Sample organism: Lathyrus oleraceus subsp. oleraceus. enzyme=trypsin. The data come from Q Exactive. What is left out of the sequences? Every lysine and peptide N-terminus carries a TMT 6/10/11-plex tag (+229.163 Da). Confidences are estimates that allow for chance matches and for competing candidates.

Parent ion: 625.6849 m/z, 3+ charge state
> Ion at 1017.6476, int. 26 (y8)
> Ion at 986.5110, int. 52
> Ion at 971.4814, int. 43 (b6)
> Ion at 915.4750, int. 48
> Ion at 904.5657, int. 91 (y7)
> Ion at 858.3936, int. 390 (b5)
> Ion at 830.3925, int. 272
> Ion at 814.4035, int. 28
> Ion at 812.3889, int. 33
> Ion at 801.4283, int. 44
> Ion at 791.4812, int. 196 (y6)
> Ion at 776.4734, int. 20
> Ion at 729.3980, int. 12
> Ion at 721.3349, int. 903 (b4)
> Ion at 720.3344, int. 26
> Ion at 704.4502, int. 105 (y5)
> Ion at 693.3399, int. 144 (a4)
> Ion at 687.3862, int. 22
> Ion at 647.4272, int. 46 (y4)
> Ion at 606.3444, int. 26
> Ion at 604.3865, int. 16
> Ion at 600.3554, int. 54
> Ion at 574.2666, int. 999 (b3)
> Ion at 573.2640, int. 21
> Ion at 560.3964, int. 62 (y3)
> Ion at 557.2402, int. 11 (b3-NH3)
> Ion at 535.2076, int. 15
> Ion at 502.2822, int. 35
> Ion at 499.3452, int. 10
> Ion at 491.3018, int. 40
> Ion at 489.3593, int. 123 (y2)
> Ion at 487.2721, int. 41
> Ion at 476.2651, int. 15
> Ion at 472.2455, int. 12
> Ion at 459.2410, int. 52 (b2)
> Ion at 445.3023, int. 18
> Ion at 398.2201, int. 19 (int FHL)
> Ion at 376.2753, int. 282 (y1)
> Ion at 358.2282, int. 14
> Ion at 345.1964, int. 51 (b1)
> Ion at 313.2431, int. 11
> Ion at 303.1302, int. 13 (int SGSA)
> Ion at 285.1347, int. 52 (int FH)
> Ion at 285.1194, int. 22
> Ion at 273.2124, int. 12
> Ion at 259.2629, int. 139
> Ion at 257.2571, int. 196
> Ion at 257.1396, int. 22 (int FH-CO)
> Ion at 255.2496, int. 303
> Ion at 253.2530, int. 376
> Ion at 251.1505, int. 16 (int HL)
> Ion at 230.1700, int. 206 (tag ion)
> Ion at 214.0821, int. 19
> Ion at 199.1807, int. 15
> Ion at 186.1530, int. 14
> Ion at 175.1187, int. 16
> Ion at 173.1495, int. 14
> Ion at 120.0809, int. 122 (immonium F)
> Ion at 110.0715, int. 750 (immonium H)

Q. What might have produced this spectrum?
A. DNDFHLLSGSAIK [firm]

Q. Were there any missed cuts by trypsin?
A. Missed sites: 0.

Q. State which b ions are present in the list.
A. b1, b2, b3, b4, b5 and b6.

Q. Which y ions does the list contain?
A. y1, y2, y3, y4, y5, y6, y7 and y8.